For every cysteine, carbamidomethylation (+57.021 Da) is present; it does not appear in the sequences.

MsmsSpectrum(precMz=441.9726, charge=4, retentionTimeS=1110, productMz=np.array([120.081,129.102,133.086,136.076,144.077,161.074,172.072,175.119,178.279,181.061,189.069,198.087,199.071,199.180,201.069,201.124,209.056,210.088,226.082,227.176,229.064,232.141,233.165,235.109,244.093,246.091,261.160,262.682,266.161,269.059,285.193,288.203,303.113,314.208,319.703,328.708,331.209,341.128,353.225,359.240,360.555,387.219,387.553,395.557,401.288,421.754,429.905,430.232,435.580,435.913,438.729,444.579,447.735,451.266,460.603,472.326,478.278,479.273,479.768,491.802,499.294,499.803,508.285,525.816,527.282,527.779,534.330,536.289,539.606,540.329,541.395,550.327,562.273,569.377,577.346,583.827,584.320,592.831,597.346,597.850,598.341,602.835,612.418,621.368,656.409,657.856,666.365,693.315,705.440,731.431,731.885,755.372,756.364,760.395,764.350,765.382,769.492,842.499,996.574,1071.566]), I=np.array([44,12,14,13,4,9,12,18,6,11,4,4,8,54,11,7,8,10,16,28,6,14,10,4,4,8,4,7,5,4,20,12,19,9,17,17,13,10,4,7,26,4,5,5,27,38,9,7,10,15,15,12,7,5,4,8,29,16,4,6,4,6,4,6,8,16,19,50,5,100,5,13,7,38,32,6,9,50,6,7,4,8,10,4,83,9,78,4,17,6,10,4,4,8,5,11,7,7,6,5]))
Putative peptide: MNGMFLNDHKVFVGR
Certainty: 0.99
Modifications: none
Molecular formula: C78H121N23O20S2
Precursor mass error: +0.8 ppm
Bond coverage: 12 of 14
Protein match: Polyadenylate-binding protein (Pabpc6, Q9D4E6)
Protein positions: 158-172
Organism: Mus musculus
Ion assignments:
666.37: y11^2
536.29: y9^2
592.83: y10^2
120.08: imm(F)
421.75: y7^2
577.35: y5
478.28: y4
303.11: b3
175.12: y1
705.44: y6
527.78: y9-NH3^2
232.14: y2
331.21: y3
444.58: y11^3
731.89: y12^2
657.86: y11-NH3^2
584.32: y10-NH3^2
246.09: b2
760.40: y13^2
527.28: y9-H2O^2
842.50: y7
229.06: b2-NH3
583.83: y10-H2O^2
395.56: y10^3
1071.57: y9
353.23: y6^2

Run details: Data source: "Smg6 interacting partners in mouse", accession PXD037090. The sample was prepared from Mus musculus. The sample: material: chromatoid body from testis; genotype: Smg6 germ-cell conditional knockout (Ngn3-Cre); extract: DDX4 immunoprecipitation (chromatoid body isolation). Proteins were cut into peptides with trypsin. Measured on LTQ Orbitrap Elite (HCD).